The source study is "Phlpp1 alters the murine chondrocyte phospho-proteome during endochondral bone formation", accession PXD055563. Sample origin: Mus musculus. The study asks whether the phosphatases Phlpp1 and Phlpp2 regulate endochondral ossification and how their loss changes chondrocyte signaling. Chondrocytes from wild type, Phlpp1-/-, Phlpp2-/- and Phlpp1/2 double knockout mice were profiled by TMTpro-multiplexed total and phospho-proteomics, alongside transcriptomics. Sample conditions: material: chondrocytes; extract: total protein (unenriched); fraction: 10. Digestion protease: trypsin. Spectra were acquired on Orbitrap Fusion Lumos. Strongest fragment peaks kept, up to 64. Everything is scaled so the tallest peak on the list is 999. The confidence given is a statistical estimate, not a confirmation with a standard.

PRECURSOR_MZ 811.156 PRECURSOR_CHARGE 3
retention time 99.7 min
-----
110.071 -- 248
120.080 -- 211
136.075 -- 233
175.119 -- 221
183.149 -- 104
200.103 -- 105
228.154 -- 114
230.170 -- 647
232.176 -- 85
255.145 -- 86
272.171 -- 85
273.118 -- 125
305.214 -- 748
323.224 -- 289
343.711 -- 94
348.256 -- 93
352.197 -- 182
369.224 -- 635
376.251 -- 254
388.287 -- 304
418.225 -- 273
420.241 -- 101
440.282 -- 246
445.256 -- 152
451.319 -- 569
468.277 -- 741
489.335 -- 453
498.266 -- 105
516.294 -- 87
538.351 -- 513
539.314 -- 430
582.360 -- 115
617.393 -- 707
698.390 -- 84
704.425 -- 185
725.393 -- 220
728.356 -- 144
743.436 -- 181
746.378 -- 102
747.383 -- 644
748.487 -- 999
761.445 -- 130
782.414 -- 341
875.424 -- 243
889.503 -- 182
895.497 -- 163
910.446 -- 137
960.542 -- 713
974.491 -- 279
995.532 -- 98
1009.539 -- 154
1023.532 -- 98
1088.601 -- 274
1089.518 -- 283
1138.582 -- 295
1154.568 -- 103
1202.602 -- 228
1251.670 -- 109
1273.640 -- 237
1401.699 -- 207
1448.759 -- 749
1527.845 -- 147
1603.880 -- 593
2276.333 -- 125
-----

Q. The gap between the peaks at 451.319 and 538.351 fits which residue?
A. Taking the difference yields 87.032, in agreement with serine (S), residue mass 87.032.

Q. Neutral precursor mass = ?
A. It is 2430.446 Da, since (m/z − 1.00728) × 3 gives that value.

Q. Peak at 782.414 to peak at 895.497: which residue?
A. The gap equals 113.083 and corresponds to leucine or isoleucine (L/I), which has a residue mass of 113.084.

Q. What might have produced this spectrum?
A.
  (tmtpro)-YAWGLNELK(tmtpro)PISK(tmtpro) (0.99)

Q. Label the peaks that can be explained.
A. 748.49 y4, 305.21 tag ion, 468.28 b1, 451.32 y1, 538.35 y2, 539.31 b2, 782.41 b4, 1138.58 b7, 440.28 a1, 136.08 immonium Y, 725.39 b3, 895.50 b5, 1009.54 b6, 1251.67 b8

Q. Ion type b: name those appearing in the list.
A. b1, b2, b3, b4, b5, b6, b7 and b8.

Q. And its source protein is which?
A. Mannosyl-oligosaccharide 1,2-alpha-mannosidase IA (Man1a1, P45700), residues 215 to 227 (shared; other genes: 1).

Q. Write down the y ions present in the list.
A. y1, y2 and y4.

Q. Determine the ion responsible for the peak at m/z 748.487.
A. The ion at m/z 748.487 is y4, corresponding to the last 4 residues (PISK), charge 1+.